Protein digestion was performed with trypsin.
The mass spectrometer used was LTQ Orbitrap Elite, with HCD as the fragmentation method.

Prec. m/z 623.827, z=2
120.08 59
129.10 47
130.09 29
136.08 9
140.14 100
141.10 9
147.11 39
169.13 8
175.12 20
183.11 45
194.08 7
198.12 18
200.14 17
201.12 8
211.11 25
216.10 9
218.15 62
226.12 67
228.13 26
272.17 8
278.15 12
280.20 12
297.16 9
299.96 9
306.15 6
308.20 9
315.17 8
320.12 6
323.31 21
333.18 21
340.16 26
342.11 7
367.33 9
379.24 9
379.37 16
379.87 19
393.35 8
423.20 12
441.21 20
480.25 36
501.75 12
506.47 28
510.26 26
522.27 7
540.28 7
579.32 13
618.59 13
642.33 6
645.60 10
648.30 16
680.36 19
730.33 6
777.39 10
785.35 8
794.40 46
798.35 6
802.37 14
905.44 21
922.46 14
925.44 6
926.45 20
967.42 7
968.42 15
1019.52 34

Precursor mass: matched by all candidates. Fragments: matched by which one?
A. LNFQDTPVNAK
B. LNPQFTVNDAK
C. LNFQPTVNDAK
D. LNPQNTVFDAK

LNPQNTVFDAK (D).

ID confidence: near certain, 99%
Matched peaks: immonium F at 120.08; y1-H2O at 129.10; y1-NH3 at 130.09; y1 at 147.11; int PQ-CO at 198.12; a2 at 200.14; y2-NH3 at 201.12; b2-NH3 at 211.11; int NT at 216.10; y2 at 218.15; int PQ at 226.12; b2 at 228.13; y3-H2O at 315.17; y3 at 333.18; int NPQ at 340.16; int PQNT at 441.21; y4 at 480.25; y9-NH3++ at 501.75; y9++ at 510.26; int PQNTV at 540.28; y5 at 579.32; y6 at 680.36; y7-NH3 at 777.39; y7 at 794.40; y8-NH3 at 905.44; y8 at 922.46; y9 at 1019.52